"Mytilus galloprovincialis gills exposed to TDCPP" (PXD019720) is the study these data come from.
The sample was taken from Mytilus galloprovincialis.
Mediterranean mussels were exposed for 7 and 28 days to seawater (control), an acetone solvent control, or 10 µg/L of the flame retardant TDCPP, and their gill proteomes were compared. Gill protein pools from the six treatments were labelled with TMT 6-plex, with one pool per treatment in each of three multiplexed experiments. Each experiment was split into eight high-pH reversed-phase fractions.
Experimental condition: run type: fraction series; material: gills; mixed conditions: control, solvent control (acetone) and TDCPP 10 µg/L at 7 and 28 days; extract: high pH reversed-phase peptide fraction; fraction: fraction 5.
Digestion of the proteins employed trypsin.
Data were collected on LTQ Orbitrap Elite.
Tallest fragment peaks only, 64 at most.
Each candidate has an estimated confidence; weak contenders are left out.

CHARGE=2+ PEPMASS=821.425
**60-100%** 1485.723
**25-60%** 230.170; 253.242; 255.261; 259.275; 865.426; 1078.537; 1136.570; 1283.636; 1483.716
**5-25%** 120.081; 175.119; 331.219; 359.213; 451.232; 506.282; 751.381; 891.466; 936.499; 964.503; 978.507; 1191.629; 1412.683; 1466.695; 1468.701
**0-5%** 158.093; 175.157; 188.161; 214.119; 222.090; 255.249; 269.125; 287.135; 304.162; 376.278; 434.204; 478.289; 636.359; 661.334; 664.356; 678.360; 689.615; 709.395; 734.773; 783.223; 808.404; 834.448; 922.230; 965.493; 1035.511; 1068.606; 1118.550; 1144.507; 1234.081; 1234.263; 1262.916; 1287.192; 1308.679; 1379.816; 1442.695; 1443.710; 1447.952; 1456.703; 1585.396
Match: (+229.16)-EFGTSGGVNLFER
Est. probability: 0.99
Alternatives: -
Monoisotopic mass: 1640.8361 Da
Explained intensity: 47%
Protein: Uncharacterized protein (MGAL_10B070356, A0A8B6F9E0)
Residues: 33-45
Assignments: 1283.636 -> y12, 1078.537 -> b9, 230.170 -> intact tag, 865.426 -> b7, 1136.570 -> y11, 175.119 -> y1, 359.213 -> b1, 331.219 -> a1, 964.503 -> b8, 978.507 -> y9, 120.081 -> imm F, 891.466 -> y8, 936.499 -> a8, 451.232 -> y3, 751.381 -> b5, 1191.629 -> b10, 506.282 -> b2, 808.404 -> b6, 287.135 -> y2-NH3, 664.356 -> b4, 661.334 -> y5-NH3, 304.162 -> y2, 678.360 -> y5, 434.204 -> y3-NH3, 834.448 -> y7, 158.093 -> y1-NH3, 1118.550 -> y11-H2O, 478.289 -> a2, 214.119 -> int. VN, 636.359 -> a4